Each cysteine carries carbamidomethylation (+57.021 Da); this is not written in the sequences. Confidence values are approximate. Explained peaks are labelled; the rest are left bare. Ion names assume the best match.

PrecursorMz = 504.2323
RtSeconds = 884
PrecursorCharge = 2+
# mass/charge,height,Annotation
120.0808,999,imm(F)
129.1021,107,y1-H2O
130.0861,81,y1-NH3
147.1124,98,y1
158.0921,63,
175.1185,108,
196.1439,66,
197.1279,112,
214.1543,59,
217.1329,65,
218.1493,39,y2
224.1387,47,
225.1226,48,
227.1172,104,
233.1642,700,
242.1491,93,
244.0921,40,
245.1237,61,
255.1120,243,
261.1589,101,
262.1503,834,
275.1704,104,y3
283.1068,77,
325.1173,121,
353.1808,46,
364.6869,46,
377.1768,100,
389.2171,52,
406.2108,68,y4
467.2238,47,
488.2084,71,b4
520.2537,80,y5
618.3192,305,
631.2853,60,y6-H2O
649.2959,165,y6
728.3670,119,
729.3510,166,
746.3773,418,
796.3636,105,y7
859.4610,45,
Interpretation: NPFENMGAK
Confidence: 0.99
Modifications: none; Chemical formula: C43H66N12O14S; Error: -4.1 ppm; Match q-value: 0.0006; Precursor neutral mass: 1006.450 Da; Stretches of unproven order: N1-P2

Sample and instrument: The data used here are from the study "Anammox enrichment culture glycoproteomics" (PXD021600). Species listed for the study: Candidatus Kuenenia stuttgartensis and Candidatus Brocadia sapporoensis. The sample: material: enrichment culture biomass. Protein digestion was performed with trypsin. The spectra come from Q Exactive, and fragmentation was by HCD.